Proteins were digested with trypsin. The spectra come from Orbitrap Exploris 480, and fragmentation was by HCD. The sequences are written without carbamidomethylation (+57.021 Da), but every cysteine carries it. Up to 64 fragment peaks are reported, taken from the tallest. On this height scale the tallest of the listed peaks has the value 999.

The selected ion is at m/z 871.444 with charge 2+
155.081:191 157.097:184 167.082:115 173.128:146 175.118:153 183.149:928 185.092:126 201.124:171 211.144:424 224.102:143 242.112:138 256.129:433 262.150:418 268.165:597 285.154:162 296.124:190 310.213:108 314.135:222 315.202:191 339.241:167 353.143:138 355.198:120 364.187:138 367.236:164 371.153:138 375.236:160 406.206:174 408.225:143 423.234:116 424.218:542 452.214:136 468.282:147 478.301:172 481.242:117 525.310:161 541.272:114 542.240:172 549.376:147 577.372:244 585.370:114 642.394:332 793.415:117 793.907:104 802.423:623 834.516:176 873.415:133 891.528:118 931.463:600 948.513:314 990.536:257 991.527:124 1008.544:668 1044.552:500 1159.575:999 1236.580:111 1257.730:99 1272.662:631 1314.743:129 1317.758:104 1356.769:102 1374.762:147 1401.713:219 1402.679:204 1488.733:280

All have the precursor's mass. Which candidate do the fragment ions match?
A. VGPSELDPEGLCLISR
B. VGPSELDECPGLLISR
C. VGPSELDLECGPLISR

Answer: C (VGPSELDLECGPLISR).

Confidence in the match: very strong, 99%
Peak annotations: y1 at 175.118, y2 at 262.150, y3 at 375.236, y5 at 585.370, y6 at 642.394, y7 at 802.423, y8 at 931.463, y9 at 1044.552, y10 at 1159.575, y11 at 1272.662, y12 at 1401.713, y13 at 1488.733, b2 at 157.097, b5-H2O at 452.214, b8-H2O at 793.415, internal GPS-H2O at 224.102, internal GPS at 242.112, internal GPL at 268.165, internal PSE-H2O at 296.124, internal PSE at 314.135, internal GPSE at 371.153